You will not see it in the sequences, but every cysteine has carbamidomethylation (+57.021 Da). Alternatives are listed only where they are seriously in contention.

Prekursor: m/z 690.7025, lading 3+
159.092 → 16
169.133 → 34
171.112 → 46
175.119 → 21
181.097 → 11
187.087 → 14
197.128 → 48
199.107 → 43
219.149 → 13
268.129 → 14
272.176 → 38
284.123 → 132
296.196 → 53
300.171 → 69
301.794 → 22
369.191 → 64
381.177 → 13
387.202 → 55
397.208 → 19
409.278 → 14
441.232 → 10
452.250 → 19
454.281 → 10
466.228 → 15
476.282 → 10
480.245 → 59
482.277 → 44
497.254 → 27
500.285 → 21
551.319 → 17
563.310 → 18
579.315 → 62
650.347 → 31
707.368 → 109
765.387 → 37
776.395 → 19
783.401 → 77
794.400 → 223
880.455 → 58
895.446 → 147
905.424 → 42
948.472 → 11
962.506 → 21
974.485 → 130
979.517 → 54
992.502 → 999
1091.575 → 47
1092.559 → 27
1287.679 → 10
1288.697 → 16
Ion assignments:
* 159.092 = immonium W
* 169.133 = internal-PV-CO
* 171.112 = internal-PT-CO
* 175.119 = y1
* 181.097 = internal-PT-H2O
* 197.128 = internal-PV
* 199.107 = internal-PT
* 272.176 = a2
* 284.123 = internal-PAD
* 296.196 = internal-PVV
* 300.171 = b2
* 369.191 = b3-H2O
* 381.177 = internal-PADP
* 387.202 = b3
* 397.208 = internal-LPAD
* 476.282 = y4
* 480.245 = internal-PADPV
* 482.277 = b4-H2O
* 500.285 = b4
* 563.310 = y5
* 579.315 = internal-PADPVV
* 650.347 = y6
* 707.368 = y7
* 765.387 = b7-H2O
* 776.395 = y8-H2O
* 783.401 = b7
* 794.400 = y8
* 880.455 = b8
* 895.446 = y9
* 974.485 = y10-H2O
* 979.517 = b9
* 992.502 = y10
* 1091.575 = y11
* 1287.679 = y13
Best hit: LWSLPADPVVPTSGSSITSR
Match probability: 0.99
Mods: none
Calculated mass: 2069.0793 Da
Mass error: +3.1 ppm
Share of listed intensity explained: 91%
Backbone bonds with an ion: 14 of 19
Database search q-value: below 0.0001
Precursor neutral mass: 2069.086 Da
Stretches of unproven order: L1-W2, P5-D7, I17-S19

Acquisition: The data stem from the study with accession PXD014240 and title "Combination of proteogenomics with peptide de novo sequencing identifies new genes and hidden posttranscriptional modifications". The biological source of the sample is Sordaria macrospora. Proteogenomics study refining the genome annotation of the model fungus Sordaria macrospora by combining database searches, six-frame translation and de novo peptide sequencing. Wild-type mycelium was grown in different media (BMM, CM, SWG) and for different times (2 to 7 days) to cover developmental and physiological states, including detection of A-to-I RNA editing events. Conditions of this sample: strain: R19027 (wild type); genotype: wild type; genome: PRJNA391581; material: mycelium; time: 7 days; medium: BMM liquid medium; method: trypsin digestion, pH 8. Protein cleavage by trypsin.